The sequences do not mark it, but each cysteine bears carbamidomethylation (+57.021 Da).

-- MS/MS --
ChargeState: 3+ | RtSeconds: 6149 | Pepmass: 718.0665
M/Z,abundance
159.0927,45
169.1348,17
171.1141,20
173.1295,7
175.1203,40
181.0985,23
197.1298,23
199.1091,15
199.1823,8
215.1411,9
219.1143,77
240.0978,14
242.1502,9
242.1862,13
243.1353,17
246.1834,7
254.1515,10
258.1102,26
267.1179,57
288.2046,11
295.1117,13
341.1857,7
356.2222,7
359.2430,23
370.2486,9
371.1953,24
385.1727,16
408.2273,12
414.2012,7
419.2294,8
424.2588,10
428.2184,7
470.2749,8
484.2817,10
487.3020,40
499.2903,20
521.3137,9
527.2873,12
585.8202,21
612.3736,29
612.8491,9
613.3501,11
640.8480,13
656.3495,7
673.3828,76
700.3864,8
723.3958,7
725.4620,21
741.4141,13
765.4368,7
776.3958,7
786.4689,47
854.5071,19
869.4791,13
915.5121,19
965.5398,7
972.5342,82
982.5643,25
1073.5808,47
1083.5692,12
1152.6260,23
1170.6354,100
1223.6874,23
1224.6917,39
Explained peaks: 175.1203 -> y1 +R | 288.2046 -> y2 +I | 359.2430 -> y3 +A | 487.3020 -> y4 +Q | 673.3828 -> y5 +W | 786.4689 -> y6 +L | 915.5121 -> y7 +E | 972.5342 -> y8 +G | 1073.5808 -> y9 +T | 1170.6354 -> y10 +P | 585.8202 -> y10^2 | 242.1862 -> b2 +IK | 370.2486 -> b3 +Q | 499.2903 -> b4 +E | 612.3736 -> b5 +L | 725.4620 -> b6 +L | 854.5071 -> b7 +E | 982.5643 -> b8 +Q | 470.2749 -> y4-NH3 | 1152.6260 -> y10-H2O | 640.8480 -> y11-H2O^2 | 965.5398 -> b8-NH3 | 171.1141 -> int. PT-CO | 181.0985 -> int. PT-H2O | 199.1091 -> int. PT | 215.1411 -> int. EL-CO | 240.0978 -> int. QE-H2O | 243.1353 -> int. EL | 258.1102 -> int. QE | 356.2222 -> int. ELL | 371.1953 -> int. QEL | 385.1727 -> int. PTGE | 484.2817 -> int. QELL | 159.0927 -> Imm-W
Top hit: IKQELLEQPTGELWQAIR [very strong, 99%]
Mods: none
Molecular formula: C97H158N26O29
Calculated mass: 2151.1688 Da
Error: +4.1 ppm
Matched intensity: 67%
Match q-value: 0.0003
Observed mass: 2151.178 Da
Residues the ladder does not order: I1-K2

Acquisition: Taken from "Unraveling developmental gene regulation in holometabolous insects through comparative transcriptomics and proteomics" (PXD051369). Species: Bombyx mori. Conditions of this sample: material: whole animal; time: egg, freshly laid (white); stage: egg. enzyme=trypsin. Instrument = Orbitrap Exploris 480; fragmentation = HCD.